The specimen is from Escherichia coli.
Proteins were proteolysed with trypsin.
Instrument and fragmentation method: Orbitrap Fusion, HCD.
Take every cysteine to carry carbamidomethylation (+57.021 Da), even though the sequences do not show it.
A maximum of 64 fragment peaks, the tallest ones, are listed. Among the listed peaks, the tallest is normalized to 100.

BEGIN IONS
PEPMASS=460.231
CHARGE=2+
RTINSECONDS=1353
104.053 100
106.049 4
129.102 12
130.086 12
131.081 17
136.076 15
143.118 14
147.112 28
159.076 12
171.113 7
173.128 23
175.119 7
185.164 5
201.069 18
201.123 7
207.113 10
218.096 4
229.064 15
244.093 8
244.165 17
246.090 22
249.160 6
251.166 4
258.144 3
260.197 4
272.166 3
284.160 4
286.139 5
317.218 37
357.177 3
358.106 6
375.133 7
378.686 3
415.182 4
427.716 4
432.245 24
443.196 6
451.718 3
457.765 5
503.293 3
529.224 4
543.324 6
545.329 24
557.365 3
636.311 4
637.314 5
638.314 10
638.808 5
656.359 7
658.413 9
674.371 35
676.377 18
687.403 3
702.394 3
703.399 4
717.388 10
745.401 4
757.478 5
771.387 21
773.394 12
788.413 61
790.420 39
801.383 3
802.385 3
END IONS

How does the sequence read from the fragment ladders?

The neutral mass calculated from the precursor m/z 460.231 and charge 2+ is 918.447 Da.

y-ion series, C-terminus onward, starting at 19.018 (water plus a proton):
y1 147.112: +128.094 = K
y2 260.197: +113.085 = L/I
y3 317.218: +57.021 = G
y4 432.245: +115.027 = D
y5 545.329: +113.084 = L/I
y6 674.371: +129.042 = E
y7 788.413: +114.042 = N
Remainder from the last y ion to MH+: 131.04 = M

The b series is read from the N-terminus and starts from a proton (1.007):
b2 246.090: +245.083 = a gap consistent with M + N
b3 375.133: +129.043 = E

Record: peptide MNELDGIK, matched; mass 918.448 Da, calculated. Telling L from I takes more than these masses.

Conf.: near certain, 99%
Identified fragments:
| m/z | ion |
|---|---|
| 104.053 | immonium M |
| 129.102 | y1-H2O |
| 130.086 | y1-NH3 |
| 143.118 | internal-GI-CO |
| 147.112 | y1 |
| 171.113 | internal-GI |
| 218.096 | a2 |
| 229.064 | b2-NH3 |
| 244.093 | internal-NE |
| 246.090 | b2 |
| 260.197 | y2 |
| 286.139 | internal-LDG |
| 317.218 | y3 |
| 357.177 | internal-NEL |
| 358.106 | b3-NH3 |
| 375.133 | b3 |
| 415.182 | internal-ELDG |
| 432.245 | y4 |
| 451.718 | parent-NH3^2 |
| 545.329 | y5 |
| 656.359 | y6-H2O |
| 674.371 | y6 |
| 771.387 | y7-NH3 |
| 788.413 | y7 |